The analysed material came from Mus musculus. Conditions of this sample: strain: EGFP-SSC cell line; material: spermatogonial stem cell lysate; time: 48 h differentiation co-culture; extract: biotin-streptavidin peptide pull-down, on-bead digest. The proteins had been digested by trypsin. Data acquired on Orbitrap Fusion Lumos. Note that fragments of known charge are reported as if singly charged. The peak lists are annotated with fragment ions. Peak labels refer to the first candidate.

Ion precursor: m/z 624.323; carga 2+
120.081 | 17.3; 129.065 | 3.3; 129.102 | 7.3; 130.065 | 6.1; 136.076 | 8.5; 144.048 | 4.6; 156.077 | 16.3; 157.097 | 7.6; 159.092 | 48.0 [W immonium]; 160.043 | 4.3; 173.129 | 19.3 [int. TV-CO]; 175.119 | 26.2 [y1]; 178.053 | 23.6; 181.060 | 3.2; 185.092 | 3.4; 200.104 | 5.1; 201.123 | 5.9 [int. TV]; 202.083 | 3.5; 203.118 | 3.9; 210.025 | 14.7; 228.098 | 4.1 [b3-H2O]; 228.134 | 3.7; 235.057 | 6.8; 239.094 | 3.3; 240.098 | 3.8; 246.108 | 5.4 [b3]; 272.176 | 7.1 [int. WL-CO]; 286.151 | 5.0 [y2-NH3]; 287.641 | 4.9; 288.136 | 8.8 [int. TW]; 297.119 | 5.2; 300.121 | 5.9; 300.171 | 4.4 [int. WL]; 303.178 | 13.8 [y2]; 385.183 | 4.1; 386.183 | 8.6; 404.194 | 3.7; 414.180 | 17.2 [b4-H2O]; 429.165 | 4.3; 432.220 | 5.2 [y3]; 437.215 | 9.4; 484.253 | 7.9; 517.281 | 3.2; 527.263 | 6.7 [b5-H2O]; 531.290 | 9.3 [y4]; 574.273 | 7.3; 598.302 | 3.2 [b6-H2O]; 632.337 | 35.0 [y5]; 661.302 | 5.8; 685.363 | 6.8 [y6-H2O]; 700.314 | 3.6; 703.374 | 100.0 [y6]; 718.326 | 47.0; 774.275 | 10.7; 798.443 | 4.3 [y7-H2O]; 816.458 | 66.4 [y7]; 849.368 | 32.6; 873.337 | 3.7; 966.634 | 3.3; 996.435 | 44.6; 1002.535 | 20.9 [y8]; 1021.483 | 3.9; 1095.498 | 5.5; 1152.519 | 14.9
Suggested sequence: SGTWLATVEQR
Reliability: almost certain
Mods: none
Chemical formula: C54H86N16O18
Calculated monoisotopic mass: 1246.6306 Da
Matched intensity: 52%
Cleavages seen: 8 of 10
Protein: WD repeat-containing protein 75 (Wdr75, Q3U821)
Residues: 397-407
Termini: one end was not made by the enzyme